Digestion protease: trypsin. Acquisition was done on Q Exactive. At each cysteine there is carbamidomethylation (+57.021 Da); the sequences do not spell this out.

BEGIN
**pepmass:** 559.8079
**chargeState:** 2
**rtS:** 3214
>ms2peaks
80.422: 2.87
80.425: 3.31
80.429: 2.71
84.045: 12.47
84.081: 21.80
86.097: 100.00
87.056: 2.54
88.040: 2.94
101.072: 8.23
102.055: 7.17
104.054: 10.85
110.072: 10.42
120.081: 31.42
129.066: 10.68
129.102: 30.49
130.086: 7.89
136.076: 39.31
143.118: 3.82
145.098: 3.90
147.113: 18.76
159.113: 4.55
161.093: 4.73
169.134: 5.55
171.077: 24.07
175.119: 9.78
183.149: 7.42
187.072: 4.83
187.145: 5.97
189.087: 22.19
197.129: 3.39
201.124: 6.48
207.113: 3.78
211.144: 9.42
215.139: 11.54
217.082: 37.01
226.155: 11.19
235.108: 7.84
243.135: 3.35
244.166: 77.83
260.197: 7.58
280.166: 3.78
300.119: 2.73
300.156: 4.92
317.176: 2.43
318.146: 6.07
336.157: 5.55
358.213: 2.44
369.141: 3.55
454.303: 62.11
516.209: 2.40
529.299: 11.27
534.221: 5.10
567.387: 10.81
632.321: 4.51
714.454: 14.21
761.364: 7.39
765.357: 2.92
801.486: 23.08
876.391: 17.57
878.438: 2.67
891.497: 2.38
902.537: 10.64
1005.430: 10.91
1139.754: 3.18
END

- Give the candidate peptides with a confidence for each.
  TDTSFIPLPK
Probability: 99%
Other possibilities: none found

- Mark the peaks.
  imm L/I 86.097 | y2+ 244.166 | y4+ 454.303 | b2+ 217.082 | imm F 120.081 | y1-H2O+ 129.102 | y7+ 801.486 | a2+ 189.087 | imm K-NH3 84.081 | y1+ 147.113 | y6+ 714.454 | y2-H2O+ 226.155 | y5+ 567.387 | y8+ 902.537 | int IP 211.144 | y1-NH3+ 130.086 | int SF 235.108 | int IP-CO 183.149 | int TSF-H2O 318.146 | int TSF 336.157 | b5-H2O+ 534.221 | int SF-CO 207.113 | imm D 88.040 | b3-H2O+ 300.119 | int FIP 358.213
Likely also present: IEDEYFFR, charge 2, m/z 559.76; its peaks: y1+ 175.119 | b2+ 243.135 | y4+ 632.321 | y5+ 761.364 | y6+ 876.391 | y7+ 1005.430